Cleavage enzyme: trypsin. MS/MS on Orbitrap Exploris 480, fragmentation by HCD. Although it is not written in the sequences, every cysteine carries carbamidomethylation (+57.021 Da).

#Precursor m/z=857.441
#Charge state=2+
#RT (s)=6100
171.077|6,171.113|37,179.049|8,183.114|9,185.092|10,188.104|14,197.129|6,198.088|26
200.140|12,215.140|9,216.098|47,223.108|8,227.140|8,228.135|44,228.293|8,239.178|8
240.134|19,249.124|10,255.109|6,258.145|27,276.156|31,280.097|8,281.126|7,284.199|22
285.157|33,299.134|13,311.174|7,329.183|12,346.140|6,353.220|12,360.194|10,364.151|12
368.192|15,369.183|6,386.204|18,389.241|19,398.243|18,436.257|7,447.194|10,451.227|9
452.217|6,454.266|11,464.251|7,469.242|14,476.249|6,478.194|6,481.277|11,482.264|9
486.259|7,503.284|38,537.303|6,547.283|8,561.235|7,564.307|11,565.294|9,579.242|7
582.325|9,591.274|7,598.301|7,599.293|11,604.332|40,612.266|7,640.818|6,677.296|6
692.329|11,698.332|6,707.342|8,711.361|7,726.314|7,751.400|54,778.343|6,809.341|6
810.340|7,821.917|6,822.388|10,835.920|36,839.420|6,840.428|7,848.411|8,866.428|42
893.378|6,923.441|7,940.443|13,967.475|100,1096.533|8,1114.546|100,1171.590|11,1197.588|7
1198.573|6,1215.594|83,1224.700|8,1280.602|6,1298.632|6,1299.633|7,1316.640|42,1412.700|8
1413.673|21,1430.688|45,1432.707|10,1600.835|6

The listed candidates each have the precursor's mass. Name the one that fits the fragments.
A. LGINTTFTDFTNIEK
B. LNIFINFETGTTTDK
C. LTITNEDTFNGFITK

Best fit: A
Matching b and y ions: 14 for A, 1 for B and 2 for C.

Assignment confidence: 0.99
Peak annotations:
y2: 276.156
y3: 389.241
y4: 503.284
y5: 604.332
y6: 751.400
y7: 866.428
y8: 967.475
y9: 1114.546
y10: 1215.594
y11: 1316.640
y12: 1430.688
b2: 171.113
b3: 284.199
b4: 398.243
y2-H2O: 258.145
y4-NH3: 486.259
y7-H2O: 848.411
y9-H2O: 1096.533
y10-H2O: 1197.588
y10-NH3: 1198.573
y10-H2O^2+: 599.293
y11-H2O: 1298.632
b5-H2O: 481.277
b5-NH3: 482.264
b6-H2O: 582.325
NT-CO internal: 188.104
NT-H2O internal: 198.088
IN-CO internal: 200.140
NT internal: 216.098
IN internal: 228.135
TF internal: 249.124
GIN internal: 285.157
INT-H2O internal: 311.174
INT internal: 329.183
FTD-H2O internal: 346.140
FTD internal: 364.151
GINT internal: 386.204
FTNI internal: 476.249
DFTN internal: 478.194
y11-H2O isotope: 1299.633